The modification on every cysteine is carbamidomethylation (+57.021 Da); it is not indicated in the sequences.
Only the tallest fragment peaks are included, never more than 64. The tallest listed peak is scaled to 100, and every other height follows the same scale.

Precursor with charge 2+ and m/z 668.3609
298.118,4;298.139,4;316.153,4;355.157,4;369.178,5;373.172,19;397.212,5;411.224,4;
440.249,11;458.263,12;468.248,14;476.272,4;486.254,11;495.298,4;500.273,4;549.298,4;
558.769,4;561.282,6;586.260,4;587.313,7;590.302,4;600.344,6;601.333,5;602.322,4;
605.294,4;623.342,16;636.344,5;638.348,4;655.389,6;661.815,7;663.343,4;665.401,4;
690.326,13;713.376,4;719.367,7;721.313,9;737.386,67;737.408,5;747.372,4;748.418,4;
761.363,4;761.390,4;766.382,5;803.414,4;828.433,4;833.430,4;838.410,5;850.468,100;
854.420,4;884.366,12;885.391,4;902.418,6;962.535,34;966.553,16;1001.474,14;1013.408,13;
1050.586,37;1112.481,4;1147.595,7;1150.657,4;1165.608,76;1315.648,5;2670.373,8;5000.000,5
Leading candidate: AVDSLINFETVK [99%]
Mass error: -0.7 ppm
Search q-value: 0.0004
From protein: Iron-sulfur clusters transporter ABCB7, mitochondrial (EDS130_LOCUS21423, A0A815T9M6)
Protein positions: 309-320
Precursor neutral mass: 1334.707 Da
Explained peaks:
298.139 int. DSL-H2O
316.153 int. DSL
355.157 b4-H2O
373.172 b4
458.263 y4-H2O
468.248 b5-H2O
476.272 y4
486.254 b5
623.342 y5
713.376 b7
719.367 y6-H2O
737.386 y6
850.468 y7
1050.586 y9
1147.595 y10-H2O
1165.608 y10

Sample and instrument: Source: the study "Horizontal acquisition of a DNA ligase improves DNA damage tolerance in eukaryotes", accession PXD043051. The sample analysed here came from Adineta vaga. Cleaved with trypsin. Instrument of acquisition: timsTOF Pro.